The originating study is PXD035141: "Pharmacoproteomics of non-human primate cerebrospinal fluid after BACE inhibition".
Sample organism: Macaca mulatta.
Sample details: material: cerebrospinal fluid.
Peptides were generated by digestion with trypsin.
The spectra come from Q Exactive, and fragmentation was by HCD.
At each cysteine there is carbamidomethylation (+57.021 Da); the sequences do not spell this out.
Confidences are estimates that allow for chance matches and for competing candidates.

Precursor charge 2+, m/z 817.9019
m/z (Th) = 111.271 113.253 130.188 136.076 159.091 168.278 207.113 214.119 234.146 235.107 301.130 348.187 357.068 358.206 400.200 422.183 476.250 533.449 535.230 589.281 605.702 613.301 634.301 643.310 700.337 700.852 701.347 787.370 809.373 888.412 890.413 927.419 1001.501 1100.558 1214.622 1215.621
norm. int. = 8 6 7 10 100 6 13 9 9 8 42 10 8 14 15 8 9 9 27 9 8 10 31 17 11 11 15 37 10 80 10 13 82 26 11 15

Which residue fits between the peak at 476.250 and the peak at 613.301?
Between the peaks lies a gap of 137.051, matching histidine (H), for which the residue mass is 137.059.

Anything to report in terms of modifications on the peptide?
No modification to report.

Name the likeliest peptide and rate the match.
AYWNVLTSSHQNSK
Assignment confidence: 99%

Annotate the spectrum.
234.146 (y2 +SK); 348.187 (y3 +N); 476.250 (y4 +Q); 613.301 (y5 +H); 700.337 (y6 +S); 787.370 (y7 +S); 888.412 (y8 +T); 1001.501 (y9 +L); 1100.558 (y10 +V); 1214.622 (y11 +N); 700.852 (y12++ +W); 235.107 (b2 +AY); 535.230 (b4 +WN); 634.301 (b5 +V); 207.113 (a2); 809.373 (p-NH3++); 214.119 (int. NV); 301.130 (int. WN); 400.200 (int. WNV); 136.076 (imm Y); 159.091 (imm W); 701.347 (y12++ M+1); 1215.621 (y11 M+1)

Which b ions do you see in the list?
b2, b4 and b5.

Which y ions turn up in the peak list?
y2, y3, y4, y5, y6, y7, y8, y9, y10, y11 and y12.

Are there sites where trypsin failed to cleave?
No missed cleavages.